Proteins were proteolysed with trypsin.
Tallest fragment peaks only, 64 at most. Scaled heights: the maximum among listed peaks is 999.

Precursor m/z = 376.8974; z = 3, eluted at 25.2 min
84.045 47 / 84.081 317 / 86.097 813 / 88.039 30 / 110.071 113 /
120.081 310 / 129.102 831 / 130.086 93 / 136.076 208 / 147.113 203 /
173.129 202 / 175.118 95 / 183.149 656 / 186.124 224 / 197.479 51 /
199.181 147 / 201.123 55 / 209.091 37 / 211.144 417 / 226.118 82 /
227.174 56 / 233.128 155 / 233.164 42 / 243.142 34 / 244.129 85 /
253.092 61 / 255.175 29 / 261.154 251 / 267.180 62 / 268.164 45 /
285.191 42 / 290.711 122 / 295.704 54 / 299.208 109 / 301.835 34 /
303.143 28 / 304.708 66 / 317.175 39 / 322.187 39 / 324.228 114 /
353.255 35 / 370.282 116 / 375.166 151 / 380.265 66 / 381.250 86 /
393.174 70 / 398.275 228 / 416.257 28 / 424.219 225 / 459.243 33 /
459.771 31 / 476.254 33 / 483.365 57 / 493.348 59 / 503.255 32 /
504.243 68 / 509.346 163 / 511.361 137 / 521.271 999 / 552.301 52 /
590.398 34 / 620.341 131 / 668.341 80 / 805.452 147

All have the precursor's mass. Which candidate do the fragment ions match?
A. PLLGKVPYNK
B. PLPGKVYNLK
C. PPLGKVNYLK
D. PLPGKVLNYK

A fits best. b and y ion matches: 13 for A, 3 for B, 1 for C and 4 for D.

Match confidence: 0.99
Ions assigned: 84.08 is imm(K-NH3), 86.10 is imm(L/I), 129.10 is y1-H2O, 130.09 is y1-NH3, 136.08 is imm(Y), 147.11 is y1, 183.15 is a2, 186.12 is int GK, 199.18 is int LL-CO, 211.14 is b2, 227.17 is int LL, 244.13 is y2-NH3, 255.18 is b5²⁺, 261.15 is y2, 285.19 is int GKV, 295.70 is b6-H2O²⁺, 299.21 is int LGK, 304.71 is b6²⁺, 324.23 is b3, 353.26 is a4, 375.17 is int PYN, 381.25 is b4, 398.28 is int LGKV, 424.22 is y3, 459.77 is y8²⁺, 504.24 is y4-NH3, 509.35 is b5, 521.27 is y4, 590.40 is b6-H2O, 620.34 is y5, 805.45 is y7